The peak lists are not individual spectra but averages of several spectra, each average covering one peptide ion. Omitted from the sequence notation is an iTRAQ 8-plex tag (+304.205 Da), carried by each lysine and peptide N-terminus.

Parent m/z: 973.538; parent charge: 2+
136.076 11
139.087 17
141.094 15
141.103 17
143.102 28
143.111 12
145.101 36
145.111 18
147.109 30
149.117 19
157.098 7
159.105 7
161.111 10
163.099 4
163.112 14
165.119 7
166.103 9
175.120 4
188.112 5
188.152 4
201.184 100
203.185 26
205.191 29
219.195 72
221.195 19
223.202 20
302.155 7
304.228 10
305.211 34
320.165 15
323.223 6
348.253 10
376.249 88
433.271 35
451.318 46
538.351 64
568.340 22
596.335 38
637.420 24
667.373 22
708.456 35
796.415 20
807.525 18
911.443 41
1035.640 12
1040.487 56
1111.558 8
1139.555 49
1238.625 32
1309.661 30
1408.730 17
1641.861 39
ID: AGYAEDEVVAVSK 99%
PTMs: only the fixed ones
Molecular formula: C72[13C]14H140N20[15N]2O28
Calculated monoisotopic mass: 1945.0618 Da
From protein: Autonomous glycyl radical cofactor (grcA, P68066)
Protein positions: 36-48
Stretches of unproven order: none
Peaks accounted for:
376.249  b1
538.351  y2
1040.487  b7
1139.555  b8
451.318  y1
911.443  b6
596.335  b3
708.456  y4
433.271  b2
305.211  cleaved tag
1238.625  b9
1309.661  b10
637.420  y3
667.373  b4
568.340  a3
796.415  b5
807.525  y5
1408.730  b11
1035.640  y7
136.076  Y immonium
348.253  a1
1111.558  a8

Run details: Sample source (organism): Escherichia coli. Which fragmentation method? HCD.